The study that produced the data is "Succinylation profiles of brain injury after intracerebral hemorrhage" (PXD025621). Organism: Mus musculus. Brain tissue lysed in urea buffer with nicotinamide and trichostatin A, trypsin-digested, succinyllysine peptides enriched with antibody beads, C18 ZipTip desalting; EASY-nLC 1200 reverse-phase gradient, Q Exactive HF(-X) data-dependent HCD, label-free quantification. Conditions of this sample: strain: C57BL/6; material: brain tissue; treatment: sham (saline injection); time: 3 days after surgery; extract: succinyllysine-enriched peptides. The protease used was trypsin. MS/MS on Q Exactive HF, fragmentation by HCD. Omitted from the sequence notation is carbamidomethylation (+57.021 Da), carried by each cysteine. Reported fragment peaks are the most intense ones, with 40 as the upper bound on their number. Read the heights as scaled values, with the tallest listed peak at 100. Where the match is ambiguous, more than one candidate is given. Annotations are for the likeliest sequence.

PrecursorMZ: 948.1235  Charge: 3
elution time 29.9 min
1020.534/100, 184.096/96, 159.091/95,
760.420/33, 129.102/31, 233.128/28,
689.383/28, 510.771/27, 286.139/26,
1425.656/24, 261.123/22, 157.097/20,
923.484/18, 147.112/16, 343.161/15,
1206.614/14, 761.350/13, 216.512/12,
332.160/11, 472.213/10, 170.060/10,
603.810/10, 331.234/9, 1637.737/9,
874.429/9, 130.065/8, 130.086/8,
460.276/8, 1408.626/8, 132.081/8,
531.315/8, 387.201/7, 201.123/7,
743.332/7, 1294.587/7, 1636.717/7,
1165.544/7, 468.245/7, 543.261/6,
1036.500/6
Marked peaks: [(147.112, "y1 +K"), (331.234, "y3 +AI"), (460.276, "y4 +E"), (531.315, "y5 +A"), (689.383, "y7 +GT"), (760.420, "y8 +A"), (923.484, "y9 +Y"), (1020.534, "y10 +P"), (510.771, "y10^2+"), (1206.614, "y11 +W"), (603.810, "y11^2+"), (157.097, "b2 +GV"), (286.139, "b3 +E"), (1036.500, "b10"), (1165.544, "b11 +E"), (1294.587, "b12 +E"), (1408.626, "b14 +GG"), (130.086, "y1-NH3"), (468.245, "b5-H2O"), (129.102, "a2"), (201.123, "VT internal"), (233.128, "PY-CO internal"), (261.123, "PY internal"), (332.160, "PYA internal"), (343.161, "GGK[Succinyl] internal"), (159.091, "imm. W")]
Suggested sequence: GVEVTVGHEQEEGGK[Succinyl]WPYAGTAEAIK [confident]
Calculated mass: 2841.3457 Da
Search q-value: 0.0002
Measured neutral mass: 2841.349 Da